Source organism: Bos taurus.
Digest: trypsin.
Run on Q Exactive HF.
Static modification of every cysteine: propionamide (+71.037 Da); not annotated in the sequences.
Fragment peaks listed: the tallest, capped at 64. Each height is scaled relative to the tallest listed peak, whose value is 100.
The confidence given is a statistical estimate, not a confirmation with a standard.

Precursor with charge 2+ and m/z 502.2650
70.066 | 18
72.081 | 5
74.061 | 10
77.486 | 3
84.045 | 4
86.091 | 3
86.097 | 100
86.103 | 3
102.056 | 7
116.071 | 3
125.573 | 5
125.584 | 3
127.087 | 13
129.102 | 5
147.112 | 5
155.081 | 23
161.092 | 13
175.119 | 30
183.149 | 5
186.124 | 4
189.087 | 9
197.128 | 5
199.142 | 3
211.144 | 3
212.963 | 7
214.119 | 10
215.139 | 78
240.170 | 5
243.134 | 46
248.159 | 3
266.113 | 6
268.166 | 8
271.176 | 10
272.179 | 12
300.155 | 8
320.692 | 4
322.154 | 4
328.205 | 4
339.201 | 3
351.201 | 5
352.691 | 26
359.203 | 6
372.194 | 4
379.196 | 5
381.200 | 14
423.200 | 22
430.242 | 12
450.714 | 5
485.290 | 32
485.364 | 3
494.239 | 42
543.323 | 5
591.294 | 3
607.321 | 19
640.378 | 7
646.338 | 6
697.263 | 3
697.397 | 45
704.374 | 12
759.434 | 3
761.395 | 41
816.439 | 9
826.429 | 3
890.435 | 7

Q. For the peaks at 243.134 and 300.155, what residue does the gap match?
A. The gap equals 57.021 and corresponds to glycine (G), which has a residue mass of 57.021.

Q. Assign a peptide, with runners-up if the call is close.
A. LEGPLATM[+15.9949]R
Chance of being right: 99%
Could also be: nothing close

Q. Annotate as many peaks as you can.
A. immonium P = 70.066 | immonium T = 74.061 | immonium E-18 = 84.045 | immonium L/I = 86.097 | immonium E = 102.056 | internal-GP-28 = 127.087 | internal-GP = 155.081 | y1 = 175.119 | internal-PL-28 = 183.149 | internal-PL = 211.144 | a2 = 215.139 | b2 = 243.134 | internal-GPL = 268.166 | b3 = 300.155 | y6-64^2 = 320.692 | y2 = 322.154 | internal-GPLA = 339.201 | y6^2 = 352.691 | y3-64 = 359.203 | y7-18^2 = 372.194 | b4-18 = 379.196 | y7^2 = 381.200 | y3 = 423.200 | y4-64 = 430.242 | y4 = 494.239 | y5-64 = 543.323 | y5 = 607.321 | y6-64 = 640.378 | y7-64 = 697.397 | y6 = 704.374 | y7 = 761.395 | y8 = 890.435